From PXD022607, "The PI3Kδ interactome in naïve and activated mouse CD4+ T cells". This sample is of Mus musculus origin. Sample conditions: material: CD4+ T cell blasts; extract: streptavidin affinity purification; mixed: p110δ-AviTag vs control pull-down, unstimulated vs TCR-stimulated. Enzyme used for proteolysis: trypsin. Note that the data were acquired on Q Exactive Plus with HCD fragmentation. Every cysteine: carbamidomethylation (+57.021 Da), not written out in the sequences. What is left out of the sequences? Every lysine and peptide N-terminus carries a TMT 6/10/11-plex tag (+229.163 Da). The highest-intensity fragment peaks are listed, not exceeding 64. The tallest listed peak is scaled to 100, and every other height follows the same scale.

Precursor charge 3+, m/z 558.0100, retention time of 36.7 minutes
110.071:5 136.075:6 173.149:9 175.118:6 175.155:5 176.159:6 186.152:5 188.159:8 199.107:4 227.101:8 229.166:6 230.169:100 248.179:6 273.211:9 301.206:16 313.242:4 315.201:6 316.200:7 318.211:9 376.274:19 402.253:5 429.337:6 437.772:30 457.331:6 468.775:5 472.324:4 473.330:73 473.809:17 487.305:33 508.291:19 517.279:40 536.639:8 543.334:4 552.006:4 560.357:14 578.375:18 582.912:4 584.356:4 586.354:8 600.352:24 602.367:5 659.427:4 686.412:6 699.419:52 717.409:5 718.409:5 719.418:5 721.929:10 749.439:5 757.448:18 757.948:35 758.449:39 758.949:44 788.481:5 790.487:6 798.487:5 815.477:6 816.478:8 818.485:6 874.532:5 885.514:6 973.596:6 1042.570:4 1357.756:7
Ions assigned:
376.274,y1
473.330,y2
602.367,y3
699.419,y4
798.487,y5
578.375,y6^2
686.412,y8^2
301.206,b1
402.253,b2
517.279,b3
874.532,b4
437.772,b4^2
973.596,b5
487.305,b5^2
600.352,b7^2
584.356,y3-H2O
273.211,a1
552.006,parent-H2O^3
199.107,internal PE-CO
227.101,internal PE
429.337,internal KV-CO
457.331,internal KV
230.169,whole tag
Proposed sequence: ATDKVPEPK
Certainty: secure, 99%
Monoisotopic mass: 1671.0176 Da | Backbone bonds with an ion: 8 of 8 | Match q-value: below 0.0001 | Protein's organism: Mus musculus | Residues whose order the peaks leave open: none